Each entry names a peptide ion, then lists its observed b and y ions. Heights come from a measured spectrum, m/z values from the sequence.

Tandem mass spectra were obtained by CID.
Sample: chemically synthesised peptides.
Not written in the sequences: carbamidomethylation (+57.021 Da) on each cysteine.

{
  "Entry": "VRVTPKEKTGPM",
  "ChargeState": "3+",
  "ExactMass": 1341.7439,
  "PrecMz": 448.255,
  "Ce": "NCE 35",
  "mzs": [128.592, 150.058, 228.650, 247.111, 256.177, 277.176, 304.133, 331.663, 341.224, 355.245, 395.710, 405.180, 405.745, 456.293, 469.793, 494.760, 520.317, 533.275, 544.294, 548.827, 553.346, 597.354, 622.345, 662.318, 681.441, 790.413, 810.483, 887.466],
  "intensities": [0.06, 0.02, 0.10, 0.20, 0.12, 0.08, 0.04, 0.04, 0.10, 0.27, 0.10, 0.69, 0.22, 0.84, 0.18, 0.04, 0.20, 0.33, 0.12, 0.43, 0.18, 0.27, 0.04, 1.00, 0.16, 0.10, 0.02, 0.04],
  "assignment": ["b2++", "y1", "b4++", "y2", "b2", "b5++", "y3", "y6++", "b6++", "b3", "y7++", "y4", "b7++", "b4", "b8++", "y9++", "b9++", "y5", "y10++", "b10++", "b5", "b11++", "y11++", "y6", "b6", "y7", "b7", "y8"]
}

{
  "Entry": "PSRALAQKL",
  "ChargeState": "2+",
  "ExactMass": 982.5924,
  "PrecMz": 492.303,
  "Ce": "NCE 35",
  "mzs": [260.197, 298.679, 341.193, 362.709, 388.255, 400.261, 412.230, 426.756, 443.777, 459.293, 525.314, 596.352, 643.414, 724.410, 852.505],
  "intensities": [0.15, 0.02, 0.04, 0.07, 0.02, 0.02, 0.03, 1.00, 0.03, 0.07, 0.20, 0.26, 0.02, 0.97, 0.03],
  "assignment": ["y2", "b6++", "b3", "b7++", "y3", "y7++", "b4", "b8++", "y8++", "y4", "b5", "b6", "y6", "b7", "b8"]
}

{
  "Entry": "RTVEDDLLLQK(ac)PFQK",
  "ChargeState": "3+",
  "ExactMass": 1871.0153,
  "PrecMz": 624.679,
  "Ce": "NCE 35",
  "mzs": [258.156, 345.203, 409.232, 415.206, 422.240, 465.774, 471.748, 486.267, 519.293, 522.316, 528.290, 578.858, 592.320, 601.294, 677.372, 689.398, 716.321, 725.899, 799.433, 807.940, 817.457, 829.405, 863.462, 930.541, 942.489, 1043.625, 1055.573, 1183.632],
  "intensities": [0.01, 0.06, 0.10, 0.01, 0.01, 0.26, 0.17, 0.01, 0.77, 0.05, 0.34, 0.01, 0.20, 0.02, 1.00, 0.33, 0.03, 0.01, 0.08, 0.01, 0.42, 0.18, 0.50, 0.13, 0.40, 0.01, 0.07, 0.03],
  "assignment": ["b2", "y5++", "y6++", "b7++", "y3", "y7++", "b8++", "b4", "y4", "y8++", "b9++", "y9++", "b10++", "b5", "b11++", "y5", "b6", "b12++", "b13++", "y13++", "y6", "b7", "b14++", "y7", "b8", "y8", "b9", "b10"]
}

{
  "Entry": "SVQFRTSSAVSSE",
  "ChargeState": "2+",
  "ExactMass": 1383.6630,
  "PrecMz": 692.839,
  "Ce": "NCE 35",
  "mzs": [235.092, 322.124, 403.711, 421.193, 482.746, 492.230, 532.280, 575.796, 579.262, 599.789, 618.336, 619.312, 649.323, 666.294, 719.383, 767.342, 806.416, 893.448, 923.443, 964.485, 1063.553, 1070.511, 1150.585, 1237.617],
  "intensities": [0.06, 0.21, 0.02, 0.08, 0.03, 0.04, 0.07, 0.08, 0.06, 0.01, 0.10, 0.09, 0.02, 0.04, 0.05, 0.04, 0.10, 0.09, 0.06, 0.26, 1.00, 0.07, 0.15, 0.02],
  "assignment": ["y2", "y3", "b7++", "y4", "b9++", "y5", "b10++", "b11++", "y6", "y11++", "b5", "b12++", "y12++", "y7", "b6", "y8", "b7", "b8", "y9", "b9", "b10", "y10", "b11", "b12"]
}

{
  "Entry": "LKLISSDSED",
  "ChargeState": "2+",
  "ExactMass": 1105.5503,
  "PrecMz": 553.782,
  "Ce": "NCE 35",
  "mzs": [242.186, 263.087, 278.197, 350.119, 355.270, 422.742, 465.146, 468.354, 487.264, 497.240, 639.210, 642.419, 752.294, 757.445, 844.477, 865.379, 973.520, 993.474],
  "intensities": [0.14, 0.04, 0.01, 0.08, 0.10, 0.02, 0.06, 0.95, 0.26, 0.03, 1.00, 0.06, 0.10, 0.15, 0.10, 0.20, 0.14, 0.02],
  "assignment": ["b2", "y2", "b5++", "y3", "b3", "b8++", "y4", "b4", "b9++", "y9++", "y6", "b6", "y7", "b7", "b8", "y8", "b9", "y9"]
}

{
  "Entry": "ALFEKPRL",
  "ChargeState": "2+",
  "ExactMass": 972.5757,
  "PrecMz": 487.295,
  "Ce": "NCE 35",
  "mzs": [185.128, 288.203, 332.197, 385.256, 395.235, 421.748, 451.777, 461.239, 513.351, 642.393, 789.462],
  "intensities": [0.06, 0.02, 0.06, 0.27, 1.00, 0.05, 0.16, 0.06, 0.22, 0.23, 0.26],
  "assignment": ["b2", "y2", "b3", "y3", "y6++", "b7++", "y7++", "b4", "y4", "y5", "y6"]
}

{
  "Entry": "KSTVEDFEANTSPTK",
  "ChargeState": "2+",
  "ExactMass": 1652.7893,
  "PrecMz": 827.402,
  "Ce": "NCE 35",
  "mzs": [248.160, 317.182, 345.213, 416.250, 432.245, 497.746, 504.238, 533.293, 545.293, 555.259, 611.783, 647.336, 655.299, 660.320, 669.315, 703.825, 718.373, 719.838, 754.349, 763.354, 807.388, 847.416, 936.431, 994.484, 1007.468, 1109.511, 1121.511, 1222.559, 1238.554, 1309.591, 1337.622, 1406.643, 1438.670, 1507.691, 1525.702],
  "intensities": [0.01, 0.01, 0.37, 0.06, 0.24, 0.02, 0.04, 0.17, 0.13, 0.01, 0.03, 0.22, 0.01, 0.55, 0.03, 0.01, 0.61, 0.16, 0.06, 0.14, 0.12, 0.39, 0.25, 1.00, 0.20, 0.78, 0.09, 0.19, 0.82, 0.52, 0.24, 0.02, 0.32, 0.16, 0.60],
  "assignment": ["y2", "b3", "y3", "b4", "y4", "y9++", "b9++", "y5", "b5", "y10++", "b11++", "y6", "b12++", "b6", "y12++", "b13++", "y7", "y13++", "b14++", "y14++", "b7", "y8", "b8", "y9", "b9", "y10", "b10", "b11", "y11", "b12", "y12", "b13", "y13", "b14", "y14"]
}

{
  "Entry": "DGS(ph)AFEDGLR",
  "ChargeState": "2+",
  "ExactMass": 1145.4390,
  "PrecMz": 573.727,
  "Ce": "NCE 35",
  "mzs": [173.056, 175.119, 288.203, 295.151, 340.054, 345.224, 368.685, 404.203, 411.091, 460.251, 487.703, 516.213, 558.160, 589.294, 687.202, 736.362, 802.229, 807.400, 859.251, 972.335, 974.398],
  "intensities": [0.07, 0.14, 0.12, 0.11, 0.14, 0.26, 0.33, 0.03, 0.16, 0.79, 0.22, 0.58, 0.18, 1.00, 0.07, 0.69, 0.08, 0.17, 0.02, 0.05, 0.20],
  "assignment": ["b2", "y1", "y2", "y5++", "b3", "y3", "y6++", "y7++", "b4", "y4", "y8++", "y9++", "b5", "y5", "b6", "y6", "b7", "y7", "b8", "b9", "y8"]
}

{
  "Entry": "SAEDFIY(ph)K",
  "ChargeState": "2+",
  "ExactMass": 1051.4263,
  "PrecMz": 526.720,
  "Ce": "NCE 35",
  "mzs": [159.076, 288.119, 325.651, 390.142, 403.146, 447.686, 483.204, 503.227, 550.214, 650.295, 663.298, 765.322, 894.365, 906.328, 965.402],
  "intensities": [0.18, 0.19, 0.04, 0.61, 0.24, 0.41, 0.12, 0.55, 0.19, 0.48, 0.17, 0.89, 1.00, 0.06, 0.02],
  "assignment": ["b2", "b3", "y4++", "y2", "b4", "y6++", "y7++", "y3", "b5", "y4", "b6", "y5", "y6", "b7", "y7"]
}

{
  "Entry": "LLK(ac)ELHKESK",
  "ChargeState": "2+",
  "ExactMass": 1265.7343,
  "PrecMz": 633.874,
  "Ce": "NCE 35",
  "mzs": [227.175, 234.145, 314.674, 363.187, 371.216, 388.737, 397.281, 452.784, 491.282, 517.306, 520.790, 526.324, 560.822, 577.332, 628.341, 639.408, 741.425, 776.466, 870.468, 904.561, 1033.604, 1040.573, 1120.636, 1153.658],
  "intensities": [0.07, 0.29, 0.02, 0.13, 0.12, 0.03, 0.40, 0.02, 0.44, 0.10, 1.00, 0.23, 0.59, 0.42, 0.12, 0.02, 0.32, 0.43, 0.53, 0.30, 0.64, 0.49, 0.41, 0.03],
  "assignment": ["b2", "y2", "y5++", "y3", "y6++", "b6++", "b3", "b7++", "y4", "b8++", "y8++", "b4", "b9++", "y9++", "y5", "b5", "y6", "b6", "y7", "b7", "b8", "y8", "b9", "y9"]
}